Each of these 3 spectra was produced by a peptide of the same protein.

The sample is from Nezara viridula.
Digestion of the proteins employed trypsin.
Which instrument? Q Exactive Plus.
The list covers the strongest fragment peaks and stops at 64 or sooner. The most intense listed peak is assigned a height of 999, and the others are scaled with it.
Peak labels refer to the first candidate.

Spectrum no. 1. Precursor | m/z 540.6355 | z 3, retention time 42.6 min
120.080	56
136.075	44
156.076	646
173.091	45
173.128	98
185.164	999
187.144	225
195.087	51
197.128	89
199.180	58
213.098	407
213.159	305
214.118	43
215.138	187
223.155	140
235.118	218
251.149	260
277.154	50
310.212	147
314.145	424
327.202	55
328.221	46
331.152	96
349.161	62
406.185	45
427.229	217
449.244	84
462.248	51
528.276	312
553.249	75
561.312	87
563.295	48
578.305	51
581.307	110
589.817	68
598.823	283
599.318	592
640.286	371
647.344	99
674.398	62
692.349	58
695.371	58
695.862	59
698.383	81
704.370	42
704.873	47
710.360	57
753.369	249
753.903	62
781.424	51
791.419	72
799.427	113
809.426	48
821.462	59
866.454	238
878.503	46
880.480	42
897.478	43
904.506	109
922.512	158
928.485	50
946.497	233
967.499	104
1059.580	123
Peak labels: 156.076 [y1 +H]; 213.098 [y2 +G]; 314.145 [y3 +T]; 427.229 [y4 +L]; 214.118 [y4++]; 528.276 [y5 +T]; 599.318 [y6 +A]; 698.383 [y7 +V]; 799.427 [y8 +T]; 946.497 [y9 +F]; 1059.580 [y10 +L]; 598.823 [y11++ +H]; 647.344 [y12++ +P]; 704.370 [y13++ +N]; 753.903 [y14++ +V]; 213.159 [b2 +LV]; 327.202 [b3 +N]; 561.312 [b5 +PH]; 674.398 [b6 +L]; 821.462 [b7 +F]; 922.512 [b8 +T]; 195.087 [y2-H2O]; 581.307 [y6-H2O]; 781.424 [y8-H2O]; 928.485 [y9-H2O]; 589.817 [y11-H2O++]; 695.371 [y13-H2O++]; 695.862 [y13-NH3++]; 904.506 [b8-H2O]; 185.164 [a2]; 173.091 [AT internal]; 187.144 [TL-CO internal]; 197.128 [TL-H2O internal]; 215.138 [TL internal]; 223.155 [HL-CO internal]; 235.118 [PH internal]; 251.149 [HL internal]; 349.161 [NPH internal]; 462.248 [NPHL internal]; 120.080 [imm F]; 704.873 [y13++ M+1]
Likeliest peptide: LVNPHLFTVATLTGH, almost certain

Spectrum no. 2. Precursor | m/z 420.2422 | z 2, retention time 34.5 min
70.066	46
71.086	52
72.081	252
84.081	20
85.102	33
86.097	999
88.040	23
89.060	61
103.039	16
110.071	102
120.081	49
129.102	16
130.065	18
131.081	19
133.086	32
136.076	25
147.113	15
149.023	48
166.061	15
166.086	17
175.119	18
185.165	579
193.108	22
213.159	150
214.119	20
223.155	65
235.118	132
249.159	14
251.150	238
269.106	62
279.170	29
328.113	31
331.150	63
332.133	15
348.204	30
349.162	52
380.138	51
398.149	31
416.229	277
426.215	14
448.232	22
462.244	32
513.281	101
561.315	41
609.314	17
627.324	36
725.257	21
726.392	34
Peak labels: 166.086 [y1 +F]; 279.170 [y2 +L]; 416.229 [y3 +H]; 513.281 [y4 +P]; 627.324 [y5 +N]; 726.392 [y6 +V]; 213.159 [b2 +LV]; 561.315 [b5 +NPH]; 185.165 [a2]; 214.119 [VN internal]; 223.155 [HL-CO internal]; 235.118 [PH internal]; 251.150 [HL internal]; 348.204 [PHL internal]; 349.162 [NPH internal]; 448.232 [VNPH internal]; 462.244 [NPHL internal]; 70.066 [imm P]; 72.081 [imm V]; 86.097 [imm L/I]; 110.071 [imm H]; 120.081 [imm F]
Likeliest peptide: LVNPHLF, almost certain

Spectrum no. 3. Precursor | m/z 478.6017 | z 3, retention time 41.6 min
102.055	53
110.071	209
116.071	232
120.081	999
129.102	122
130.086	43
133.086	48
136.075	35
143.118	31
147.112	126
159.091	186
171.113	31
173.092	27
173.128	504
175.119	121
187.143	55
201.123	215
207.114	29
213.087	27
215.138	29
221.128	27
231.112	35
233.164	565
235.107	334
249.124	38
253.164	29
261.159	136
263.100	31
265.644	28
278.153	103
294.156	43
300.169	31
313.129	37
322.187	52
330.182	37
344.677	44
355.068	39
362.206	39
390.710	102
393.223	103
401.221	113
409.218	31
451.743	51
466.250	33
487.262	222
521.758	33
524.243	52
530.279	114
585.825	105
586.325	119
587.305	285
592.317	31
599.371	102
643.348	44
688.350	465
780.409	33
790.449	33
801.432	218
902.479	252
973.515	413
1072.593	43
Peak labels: 175.119 [y1 +R]; 322.187 [y2 +F]; 393.223 [y3 +A]; 530.279 [y4 +H]; 265.644 [y4++]; 587.305 [y5 +G]; 294.156 [y5++]; 688.350 [y6 +T]; 344.677 [y6++]; 801.432 [y7 +L]; 401.221 [y7++]; 902.479 [y8 +T]; 451.743 [y8++]; 973.515 [y9 +A]; 487.262 [y9++]; 1072.593 [y10 +V]; 261.159 [b2 +LF]; 362.206 [b3 +T]; 233.164 [a2]; 143.118 [VA-CO internal]; 171.113 [VA internal]; 173.092 [AT internal]; 173.128 [TV-CO internal]; 187.143 [TL-CO internal]; 201.123 [TV internal]; 215.138 [TL internal]; 221.128 [FT-CO internal]; 231.112 [FT-H2O internal]; 249.124 [FT internal]; 409.218 [LTGH internal]; 110.071 [imm H]; 120.081 [imm F]
Likeliest peptide: LFTVATLTGHAFR, almost certain

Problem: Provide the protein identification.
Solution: Cytosol aminopeptidase domain-containing protein (NEZAVI_LOCUS5220, A0A9P0H4J2).

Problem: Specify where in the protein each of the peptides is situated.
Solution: LVNPHLF (303-309), LVNPHLFTVATLTGH (303-317), LFTVATLTGHAFR (308-320).

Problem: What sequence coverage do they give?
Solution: They cover 18 of 455 residues (4%).